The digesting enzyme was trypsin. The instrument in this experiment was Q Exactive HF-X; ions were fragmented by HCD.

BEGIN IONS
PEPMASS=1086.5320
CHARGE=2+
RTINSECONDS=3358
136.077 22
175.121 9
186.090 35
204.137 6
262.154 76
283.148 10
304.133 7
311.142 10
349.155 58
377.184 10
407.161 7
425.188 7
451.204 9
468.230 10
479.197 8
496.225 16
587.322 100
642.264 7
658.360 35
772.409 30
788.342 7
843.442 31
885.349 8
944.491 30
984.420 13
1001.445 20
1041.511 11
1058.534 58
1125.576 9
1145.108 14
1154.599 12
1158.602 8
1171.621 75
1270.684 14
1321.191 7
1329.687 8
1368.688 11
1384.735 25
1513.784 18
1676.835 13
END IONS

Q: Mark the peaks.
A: 136.077: Y immonium, 175.121: y1, 186.090: b2, 262.154: y2, 283.148: int. YF-CO, 311.142: int. YF, 349.155: b3, 377.184: y3, 407.161: int. YEN, 425.188: int. NYF, 468.230: a4, 479.197: b4-NH3, 496.225: b4, 587.322: y5, 642.264: b5-NH3, 658.360: y6, 772.409: y7, 788.342: b6, 843.442: y8, 885.349: b7-NH3, 944.491: y9, 984.420: b8-NH3, 1001.445: b8, 1041.511: y10-NH3, 1058.534: y10, 1154.599: y11-NH3, 1171.621: y11, 1270.684: y12, 1384.735: y13, 1513.784: y14, 1676.835: y15

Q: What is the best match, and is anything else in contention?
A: ANYFYENVLNTANAPLDSR
Estimated confidence: secure